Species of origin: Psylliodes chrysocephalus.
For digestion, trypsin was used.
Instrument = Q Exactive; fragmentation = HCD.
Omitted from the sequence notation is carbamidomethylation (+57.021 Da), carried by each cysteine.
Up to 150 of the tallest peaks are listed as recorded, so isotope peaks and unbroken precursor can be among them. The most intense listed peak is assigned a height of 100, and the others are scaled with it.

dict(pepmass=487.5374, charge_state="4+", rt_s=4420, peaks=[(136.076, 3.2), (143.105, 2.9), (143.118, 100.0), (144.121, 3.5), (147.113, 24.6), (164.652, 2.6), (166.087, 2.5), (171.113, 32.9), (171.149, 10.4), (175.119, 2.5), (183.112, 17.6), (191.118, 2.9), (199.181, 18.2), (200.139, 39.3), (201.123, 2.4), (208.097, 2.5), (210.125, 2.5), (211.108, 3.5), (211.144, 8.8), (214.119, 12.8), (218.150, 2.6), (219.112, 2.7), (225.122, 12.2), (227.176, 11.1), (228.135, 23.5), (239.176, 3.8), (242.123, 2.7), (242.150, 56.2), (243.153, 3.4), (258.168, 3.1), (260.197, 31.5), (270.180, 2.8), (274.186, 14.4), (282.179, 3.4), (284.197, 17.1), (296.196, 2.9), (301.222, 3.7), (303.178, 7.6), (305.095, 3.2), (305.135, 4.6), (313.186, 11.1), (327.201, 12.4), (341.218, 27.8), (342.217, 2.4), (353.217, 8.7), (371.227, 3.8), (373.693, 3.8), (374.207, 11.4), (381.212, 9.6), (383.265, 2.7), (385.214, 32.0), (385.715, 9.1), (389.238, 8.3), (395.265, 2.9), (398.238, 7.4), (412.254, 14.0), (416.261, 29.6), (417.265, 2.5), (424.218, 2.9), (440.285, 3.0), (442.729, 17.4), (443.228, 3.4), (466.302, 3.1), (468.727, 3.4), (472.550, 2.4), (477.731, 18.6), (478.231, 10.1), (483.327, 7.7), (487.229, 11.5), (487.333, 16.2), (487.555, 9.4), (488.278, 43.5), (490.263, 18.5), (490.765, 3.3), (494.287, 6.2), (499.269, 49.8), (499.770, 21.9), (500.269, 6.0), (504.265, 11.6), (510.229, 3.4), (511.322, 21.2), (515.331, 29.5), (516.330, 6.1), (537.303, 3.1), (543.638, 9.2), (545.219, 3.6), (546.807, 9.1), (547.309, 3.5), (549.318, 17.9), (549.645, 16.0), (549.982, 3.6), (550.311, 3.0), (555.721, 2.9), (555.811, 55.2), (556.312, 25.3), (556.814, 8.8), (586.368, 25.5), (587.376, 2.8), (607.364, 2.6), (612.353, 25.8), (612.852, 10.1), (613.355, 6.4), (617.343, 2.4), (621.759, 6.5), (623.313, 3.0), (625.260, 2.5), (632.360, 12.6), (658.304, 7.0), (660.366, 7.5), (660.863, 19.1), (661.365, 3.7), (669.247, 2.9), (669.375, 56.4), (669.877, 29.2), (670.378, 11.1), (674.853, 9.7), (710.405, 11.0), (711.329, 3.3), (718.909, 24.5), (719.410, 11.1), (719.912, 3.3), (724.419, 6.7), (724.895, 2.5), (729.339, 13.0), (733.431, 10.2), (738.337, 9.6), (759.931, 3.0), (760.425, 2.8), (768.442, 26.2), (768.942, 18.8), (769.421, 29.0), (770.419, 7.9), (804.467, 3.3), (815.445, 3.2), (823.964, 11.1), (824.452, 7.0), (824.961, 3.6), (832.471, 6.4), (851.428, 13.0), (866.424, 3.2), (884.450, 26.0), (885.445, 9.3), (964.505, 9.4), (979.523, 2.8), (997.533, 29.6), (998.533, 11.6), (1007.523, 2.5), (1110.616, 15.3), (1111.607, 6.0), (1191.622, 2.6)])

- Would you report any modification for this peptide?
  None.

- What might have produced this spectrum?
  GLLQVVNLLLDHKDELK
Probability correct: 99%

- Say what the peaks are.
  143.12 (a2), 669.38 (y11^2), 242.15 (LQ internal), 555.81 (y9^2), 499.27 (y8^2), 200.14 (QV-CO internal), 171.11 (b2), 385.21 (y6^2), 260.20 (y2), 997.53 (y8), 669.88 (y11^2 13C), 769.42 (y6), 341.22 (LQV internal), 768.44 (y13^2), 884.45 (y7), 612.35 (y10^2), 556.31 (y9^2 13C), 147.11 (y1), 718.91 (y12^2), 228.14 (QV internal), 499.77 (y8^2 13C), 511.32 (b5), 660.86 (y11-NH3^2), 768.94 (y13^2 13C), 490.26 (y8-H2O^2), 199.18 (LL-CO internal), 442.73 (y7^2), 284.20 (b3), 1110.62 (y9), 412.25 (b4), 214.12 (VN internal), 632.36 (y5), 327.20 (QVV internal), 504.27 (y4), 998.53 (y8 13C), 719.41 (y12^2 13C), 227.18 (LL internal), 670.38 (y11^2 13C2), 823.96 (y14-NH3^2), 313.19 (VVN internal), 612.85 (y10^2 13C), 546.81 (y9-H2O^2), 385.72 (y6^2 13C), 556.81 (y9^2 13C2), 389.24 (y3), 770.42 (y6 13C), 483.33 (a5), 660.37 (y11-H2O^2), 832.47 (y14^2), 613.36 (y10^2 13C2), 500.27 (y8^2 13C2), 371.23 (y3-H2O), 661.37 (y11-NH3^2 13C), 547.31 (y9-H2O^2 13C), 144.12 (a2 13C), 243.15 (LQ internal 13C), 510.23 (HKDE internal), 443.23 (y7^2 13C), 719.91 (y12^2 13C2), 490.77 (y8-H2O^2 13C), 759.93 (y13-NH3^2), 440.29 (LQVV internal), 979.52 (y8-H2O)

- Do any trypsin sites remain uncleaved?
  1 missed: after K13.

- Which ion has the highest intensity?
  It is a2 at m/z 143.118: the first 2 residues (GL), charge 1+, minus CO.